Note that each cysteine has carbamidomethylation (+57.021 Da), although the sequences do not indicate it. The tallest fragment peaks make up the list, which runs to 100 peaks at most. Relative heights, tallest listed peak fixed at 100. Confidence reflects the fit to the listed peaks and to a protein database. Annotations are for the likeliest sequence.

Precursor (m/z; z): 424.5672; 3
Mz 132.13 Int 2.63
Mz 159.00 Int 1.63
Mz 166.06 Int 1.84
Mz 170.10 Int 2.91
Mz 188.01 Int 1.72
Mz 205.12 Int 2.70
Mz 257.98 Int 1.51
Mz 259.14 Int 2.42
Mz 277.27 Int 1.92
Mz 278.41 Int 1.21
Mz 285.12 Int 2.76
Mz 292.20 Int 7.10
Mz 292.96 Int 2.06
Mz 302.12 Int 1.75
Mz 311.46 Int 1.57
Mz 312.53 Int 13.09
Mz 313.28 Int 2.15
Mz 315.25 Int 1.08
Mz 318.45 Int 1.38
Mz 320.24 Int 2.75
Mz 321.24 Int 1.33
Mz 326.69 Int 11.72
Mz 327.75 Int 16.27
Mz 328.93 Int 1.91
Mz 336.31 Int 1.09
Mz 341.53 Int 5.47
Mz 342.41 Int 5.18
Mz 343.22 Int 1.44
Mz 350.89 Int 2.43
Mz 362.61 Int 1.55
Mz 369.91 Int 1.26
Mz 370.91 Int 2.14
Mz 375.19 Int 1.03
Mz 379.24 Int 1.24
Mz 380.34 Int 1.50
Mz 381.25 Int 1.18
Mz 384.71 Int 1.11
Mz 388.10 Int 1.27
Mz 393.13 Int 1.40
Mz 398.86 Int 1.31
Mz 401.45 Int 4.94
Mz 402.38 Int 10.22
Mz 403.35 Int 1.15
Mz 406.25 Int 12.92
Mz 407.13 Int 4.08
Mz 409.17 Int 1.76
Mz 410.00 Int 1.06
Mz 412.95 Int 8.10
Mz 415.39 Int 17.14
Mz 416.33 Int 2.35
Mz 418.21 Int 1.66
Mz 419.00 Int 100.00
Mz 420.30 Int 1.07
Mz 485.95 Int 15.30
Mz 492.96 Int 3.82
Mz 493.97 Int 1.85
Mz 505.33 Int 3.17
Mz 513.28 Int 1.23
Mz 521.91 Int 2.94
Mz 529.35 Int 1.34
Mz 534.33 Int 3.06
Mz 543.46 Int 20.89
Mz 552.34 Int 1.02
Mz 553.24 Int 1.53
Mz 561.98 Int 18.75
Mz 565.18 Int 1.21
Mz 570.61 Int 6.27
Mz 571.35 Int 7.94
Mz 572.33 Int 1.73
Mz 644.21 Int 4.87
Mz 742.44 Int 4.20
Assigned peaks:
* 132.13 = y1
* 401.45 = y3
* 571.35 = y5
* 350.89 = y6 2+
* 485.95 = y9 2+
* 543.46 = y10 2+
* 561.98 = b10-H2O 2+
* 419.00 = p-H2O 3+
Proposed peptide: WDGRGEGLRLL, 99%
Chemical formula: C56H90N18O16 | Precursor error: +1.2 ppm | Cleavages seen: 6 of 10 | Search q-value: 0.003 | Protein match: Inter-alpha-trypsin inhibitor heavy chain H4 (ITIH4, Q14624) | Residues: 850-860 | Order not fixed by the main ion series: G3-G5, G7-L8, R9-L10

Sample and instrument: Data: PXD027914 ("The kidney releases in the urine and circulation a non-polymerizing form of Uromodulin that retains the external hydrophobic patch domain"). The material is from Homo sapiens. Sample conditions: method: Orbitrap Fusion Lumos, chymotrypsin digest, CID. Proteins were digested with chymotrypsin. The peptide ions were fragmented by CID. Expect fragment mass errors of up to 0.5 m/z.